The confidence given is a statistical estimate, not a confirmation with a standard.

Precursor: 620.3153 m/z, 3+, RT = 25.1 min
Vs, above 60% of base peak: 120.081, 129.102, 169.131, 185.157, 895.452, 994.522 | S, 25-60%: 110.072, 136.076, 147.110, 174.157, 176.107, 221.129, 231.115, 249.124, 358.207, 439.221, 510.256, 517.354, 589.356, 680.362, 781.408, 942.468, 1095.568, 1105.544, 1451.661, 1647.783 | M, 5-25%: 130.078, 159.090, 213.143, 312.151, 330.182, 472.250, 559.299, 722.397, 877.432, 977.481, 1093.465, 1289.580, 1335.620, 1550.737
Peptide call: LVPVDTEYGYHLNPNK
Estimated confidence: 90%
Mods: none; Elemental formula: C85H127N21O26; Calculated monoisotopic mass: 1857.9261 Da; Error: -1.1 ppm; Intensity explained: 23%; Backbone bonds with an ion: 6 of 15; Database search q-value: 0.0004; Precursor neutral mass: 1857.924 Da; Order not fixed by the main ion series: L1-D5, T6-E7, G9-Y10, H11-L12, P14-K16
Assignments: [(129.102, "y1-H2O"), (1105.544, "y9"), (942.468, "y8"), (136.076, "Imm-Y"), (358.207, "y3"), (110.072, "Imm-H"), (722.397, "y6"), (1335.620, "y11"), (472.250, "y4")]

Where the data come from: Digested with trypsin.